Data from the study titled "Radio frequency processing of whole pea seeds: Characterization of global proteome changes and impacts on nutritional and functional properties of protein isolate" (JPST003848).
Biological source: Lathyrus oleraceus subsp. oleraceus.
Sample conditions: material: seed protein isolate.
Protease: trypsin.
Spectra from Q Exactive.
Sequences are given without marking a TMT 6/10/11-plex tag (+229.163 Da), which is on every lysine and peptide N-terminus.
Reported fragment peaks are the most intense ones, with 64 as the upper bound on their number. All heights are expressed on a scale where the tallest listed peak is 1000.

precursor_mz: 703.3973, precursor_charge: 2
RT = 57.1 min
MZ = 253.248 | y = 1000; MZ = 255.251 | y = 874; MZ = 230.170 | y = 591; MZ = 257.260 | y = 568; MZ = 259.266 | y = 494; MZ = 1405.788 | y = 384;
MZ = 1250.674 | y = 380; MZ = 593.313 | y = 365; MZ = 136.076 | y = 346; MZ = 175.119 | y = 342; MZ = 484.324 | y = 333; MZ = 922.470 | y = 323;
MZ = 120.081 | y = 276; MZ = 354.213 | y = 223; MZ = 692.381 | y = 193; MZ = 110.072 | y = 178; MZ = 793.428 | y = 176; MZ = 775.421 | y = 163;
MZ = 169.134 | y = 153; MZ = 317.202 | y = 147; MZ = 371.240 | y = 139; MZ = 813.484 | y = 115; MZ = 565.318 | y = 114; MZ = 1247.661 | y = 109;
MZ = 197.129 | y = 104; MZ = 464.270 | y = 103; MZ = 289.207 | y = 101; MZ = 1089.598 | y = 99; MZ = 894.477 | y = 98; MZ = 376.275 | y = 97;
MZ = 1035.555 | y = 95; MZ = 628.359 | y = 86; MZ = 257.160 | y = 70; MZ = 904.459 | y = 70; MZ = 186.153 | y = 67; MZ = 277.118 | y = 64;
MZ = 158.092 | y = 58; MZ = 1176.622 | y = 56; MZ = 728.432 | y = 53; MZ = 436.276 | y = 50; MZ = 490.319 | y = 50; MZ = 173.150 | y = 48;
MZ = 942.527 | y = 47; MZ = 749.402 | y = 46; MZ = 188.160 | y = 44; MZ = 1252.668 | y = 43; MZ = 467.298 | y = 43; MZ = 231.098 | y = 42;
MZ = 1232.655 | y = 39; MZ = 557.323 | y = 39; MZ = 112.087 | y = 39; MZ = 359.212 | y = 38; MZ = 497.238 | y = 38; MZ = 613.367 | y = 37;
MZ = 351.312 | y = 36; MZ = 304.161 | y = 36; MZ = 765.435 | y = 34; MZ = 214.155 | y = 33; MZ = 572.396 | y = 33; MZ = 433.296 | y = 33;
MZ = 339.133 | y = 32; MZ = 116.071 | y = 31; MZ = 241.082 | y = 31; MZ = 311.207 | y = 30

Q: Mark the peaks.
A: 175.119 = y_1 +R; 371.240 = y_3 +PV; 484.324 = y_4 +L; 613.367 = y_5 +E; 813.484 = y_7 +VT; 942.527 = y_8 +E; 1089.598 = y_9 +F; 317.202 = b_1 +S; 464.270 = b_2 +F; 593.313 = b_3 +E; 692.381 = b_4 +V; 793.428 = b_5 +T; 922.470 = b_6 +E; 1035.555 = b_7 +L; 158.092 = y_1-NH3; 257.160 = y_2-NH3; 354.213 = y_3-NH3; 467.298 = y_4-NH3; 775.421 = b_5-H2O; 904.459 = b_6-H2O; 289.207 = a_1; 436.276 = a_2; 565.318 = a_3; 765.435 = a_5; 894.477 = a_6; 1405.788 = prec; 112.087 = Imm-R-NH3; 120.081 = Imm-F; 230.170 = tag ion

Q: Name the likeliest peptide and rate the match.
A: SFEVTELPVR
Conf.: 0.99